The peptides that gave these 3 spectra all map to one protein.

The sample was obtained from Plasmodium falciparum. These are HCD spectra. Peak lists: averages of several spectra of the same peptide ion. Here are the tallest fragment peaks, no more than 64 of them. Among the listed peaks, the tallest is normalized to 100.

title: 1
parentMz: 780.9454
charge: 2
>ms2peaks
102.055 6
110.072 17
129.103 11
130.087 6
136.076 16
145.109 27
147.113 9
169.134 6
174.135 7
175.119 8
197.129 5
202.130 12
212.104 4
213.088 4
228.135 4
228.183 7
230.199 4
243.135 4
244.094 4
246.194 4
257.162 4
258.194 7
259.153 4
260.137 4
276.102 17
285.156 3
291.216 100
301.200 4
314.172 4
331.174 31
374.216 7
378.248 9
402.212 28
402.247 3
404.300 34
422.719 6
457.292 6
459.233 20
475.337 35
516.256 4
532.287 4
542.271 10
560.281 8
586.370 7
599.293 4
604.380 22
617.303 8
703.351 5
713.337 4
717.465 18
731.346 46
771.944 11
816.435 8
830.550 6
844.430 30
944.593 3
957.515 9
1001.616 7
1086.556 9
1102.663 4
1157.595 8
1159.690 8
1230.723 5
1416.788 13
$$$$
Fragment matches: [(291.216, "y1+"), (404.300, "y2+"), (475.337, "y3+"), (604.380, "y4+"), (717.465, "y5+"), (830.550, "y6+"), (944.593, "y7+"), (1001.616, "y8+"), (1102.663, "y9+"), (1159.690, "y10+"), (1230.723, "y11+"), (202.130, "b1+"), (331.174, "b2+"), (402.212, "b3+"), (459.233, "b4+"), (560.281, "b5+"), (617.303, "b6+"), (731.346, "b7+"), (844.430, "b8+"), (957.515, "b9+"), (1086.556, "b10+"), (1157.595, "b11+"), (586.370, "y4-H2O+"), (542.271, "b5-H2O+"), (599.293, "b6-H2O+"), (713.337, "b7-H2O+"), (174.135, "a1+"), (374.216, "a3+"), (532.287, "a5+"), (703.351, "a7+"), (816.435, "a8+"), (771.944, "parent-H2O++"), (228.135, "internal NI"), (243.135, "internal IE"), (285.156, "internal GNI"), (314.172, "internal IEA"), (102.055, "Imm-E"), (145.109, "whole tag")]
Candidate sequences:
* (itraq4)-GEAGTGNIIEAIK(itraq4)	99%

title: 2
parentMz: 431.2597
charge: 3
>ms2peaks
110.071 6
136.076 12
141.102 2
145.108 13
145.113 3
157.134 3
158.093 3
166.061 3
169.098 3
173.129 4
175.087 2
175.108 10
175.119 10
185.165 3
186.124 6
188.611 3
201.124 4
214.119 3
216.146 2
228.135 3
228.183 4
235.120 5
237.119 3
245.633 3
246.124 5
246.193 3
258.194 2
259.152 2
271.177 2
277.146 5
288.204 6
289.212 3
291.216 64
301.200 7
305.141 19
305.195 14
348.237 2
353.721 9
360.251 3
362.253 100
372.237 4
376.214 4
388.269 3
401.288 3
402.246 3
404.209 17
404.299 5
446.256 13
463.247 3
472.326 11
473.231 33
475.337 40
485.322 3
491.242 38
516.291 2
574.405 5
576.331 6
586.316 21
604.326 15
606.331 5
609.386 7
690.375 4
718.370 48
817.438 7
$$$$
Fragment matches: [(291.216, "y1+"), (362.253, "y2+"), (475.337, "y3+"), (574.405, "y4+"), (305.141, "b1+"), (404.209, "b2+"), (491.242, "b3+"), (604.326, "b4+"), (718.370, "b5+"), (817.438, "b6+"), (473.231, "b3-H2O+"), (586.316, "b4-H2O+"), (277.146, "a1+"), (376.214, "a2+"), (463.247, "a3+"), (576.331, "a4+"), (690.375, "a5+"), (173.129, "internal SI-CO"), (186.124, "internal NV-CO"), (201.124, "internal SI"), (214.119, "internal NV"), (228.135, "internal IN"), (145.108, "whole tag")]
Candidate sequences:
* (itraq4)-C(cam)VSINVLAK(itraq4)	99%

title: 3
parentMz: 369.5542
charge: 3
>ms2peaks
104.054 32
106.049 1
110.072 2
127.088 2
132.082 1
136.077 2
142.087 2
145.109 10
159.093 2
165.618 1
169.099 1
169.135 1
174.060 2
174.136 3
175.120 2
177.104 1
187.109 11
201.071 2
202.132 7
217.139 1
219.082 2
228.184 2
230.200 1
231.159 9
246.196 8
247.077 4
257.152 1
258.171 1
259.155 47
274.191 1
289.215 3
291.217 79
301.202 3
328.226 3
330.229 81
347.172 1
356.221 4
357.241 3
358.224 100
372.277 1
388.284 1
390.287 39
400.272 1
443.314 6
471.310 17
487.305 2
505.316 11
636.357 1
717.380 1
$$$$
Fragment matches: [(291.217, "y1+"), (390.287, "y2+"), (505.316, "y3+"), (636.357, "y4+"), (202.132, "b1+"), (259.155, "b2+"), (358.224, "b3+"), (471.310, "b4+"), (717.380, "b6+"), (274.191, "y1-NH3+"), (372.277, "y2-H2O+"), (487.305, "y3-H2O+"), (174.136, "a1+"), (231.159, "a2+"), (330.229, "a3+"), (443.314, "a4+"), (219.082, "internal MD-CO"), (247.077, "internal MD"), (104.054, "Imm-M"), (145.109, "whole tag")]
Candidate sequences:
* (itraq4)-GGVIMDVK(itraq4)	99%

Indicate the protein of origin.
Pyridoxal 5'-phosphate synthase subunit Pdx1 (pdx1, C6KT50).

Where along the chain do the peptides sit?
GGVIMDVK (21-28), CVSINVLAK (75-83), GEAGTGNIIEAIK (152-164).

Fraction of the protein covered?
Coverage 10% (30/301 residues).